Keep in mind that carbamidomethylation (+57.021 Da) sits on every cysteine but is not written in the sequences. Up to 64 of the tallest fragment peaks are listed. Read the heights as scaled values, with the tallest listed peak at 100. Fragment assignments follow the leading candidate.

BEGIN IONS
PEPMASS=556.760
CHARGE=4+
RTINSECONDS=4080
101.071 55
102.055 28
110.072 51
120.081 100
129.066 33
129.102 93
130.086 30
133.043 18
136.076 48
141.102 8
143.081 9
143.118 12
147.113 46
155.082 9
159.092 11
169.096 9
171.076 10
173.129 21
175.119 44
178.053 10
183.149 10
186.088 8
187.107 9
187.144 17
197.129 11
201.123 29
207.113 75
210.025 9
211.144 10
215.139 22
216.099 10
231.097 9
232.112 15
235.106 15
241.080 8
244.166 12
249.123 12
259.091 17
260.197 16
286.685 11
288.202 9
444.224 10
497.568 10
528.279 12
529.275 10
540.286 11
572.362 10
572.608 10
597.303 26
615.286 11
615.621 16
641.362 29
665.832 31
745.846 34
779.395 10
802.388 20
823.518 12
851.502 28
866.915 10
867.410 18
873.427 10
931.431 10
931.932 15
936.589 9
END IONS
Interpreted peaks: 175.119: y(1) +R, 572.362: y(4) +RLQ, 286.685: y(4)^2, 540.286: y(8)^2, 597.303: y(9)^2 +N, 665.832: y(10)^2 +H, 444.224: y(10)^3, 745.846: y(11)^2 +C, 497.568: y(11)^3, 802.388: y(12)^2 +L, 866.915: y(13)^2 +E, 931.431: y(14)^2 +E, 129.066: b(2) +GA, 216.099: b(3) +S, 101.071: a(2), 102.055: Imm-E, 110.072: Imm-H, 120.081: Imm-F, 133.043: Imm-C(cam), 136.076: Imm-Y, 867.410: y(13)^2 13C, 931.932: y(14)^2 13C
Candidate sequences:
  GASFEELCHNYTQDRLQR [99%]
Calculated monoisotopic mass: 2223.0127 Da
Share of listed intensity explained: 45%
Bonds covered: 11 of 17
Source protein: Unconventional myosin-XVIIIa (MYO18A, Q92614)
Position in protein: 804-821
Organism: Homo sapiens
Order taken from the database: G1-A2, Y11-D14, R15-Q17

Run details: Source species: Homo sapiens. Recorded for this sample: material: peripheral blood mononuclear cells; treatment: inflammatory stimulation; extract: cytoplasmic protein fraction; method: Q Exactive, shotgun LC-MS/MS. Proteolysis: trypsin. Ion dissociation was performed by HCD.